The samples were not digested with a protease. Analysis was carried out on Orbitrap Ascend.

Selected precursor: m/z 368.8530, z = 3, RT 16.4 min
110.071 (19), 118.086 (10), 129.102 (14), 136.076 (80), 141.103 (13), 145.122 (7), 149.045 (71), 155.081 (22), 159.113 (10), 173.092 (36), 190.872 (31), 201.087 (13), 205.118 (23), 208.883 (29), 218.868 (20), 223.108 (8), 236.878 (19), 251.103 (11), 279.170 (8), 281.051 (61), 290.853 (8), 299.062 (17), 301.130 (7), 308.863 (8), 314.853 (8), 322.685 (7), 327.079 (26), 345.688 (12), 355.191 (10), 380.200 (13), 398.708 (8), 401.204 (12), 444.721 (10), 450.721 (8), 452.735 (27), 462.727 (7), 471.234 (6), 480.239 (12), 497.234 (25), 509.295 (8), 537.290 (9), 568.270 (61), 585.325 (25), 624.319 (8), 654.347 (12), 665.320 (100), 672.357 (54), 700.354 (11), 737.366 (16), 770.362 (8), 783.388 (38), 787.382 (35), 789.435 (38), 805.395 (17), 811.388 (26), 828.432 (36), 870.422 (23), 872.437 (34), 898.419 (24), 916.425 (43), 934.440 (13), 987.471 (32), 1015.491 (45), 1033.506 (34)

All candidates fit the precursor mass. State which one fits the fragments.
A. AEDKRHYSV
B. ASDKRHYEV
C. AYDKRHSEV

Best fit: A

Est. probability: 0.99
Peak labels: 110.07 -> imm(H) | 118.09 -> y1 | 136.08 -> imm(Y) | 173.09 -> a2 | 201.09 -> b2 | 205.12 -> y2 | 450.72 -> b7^2 | 452.74 -> y7^2 | 537.29 -> internal DKRH | 585.33 -> internal KRHY | 737.37 -> b6 | 789.44 -> y6 | 987.47 -> b8 | 1015.49 -> y8-H2O | 1033.51 -> y8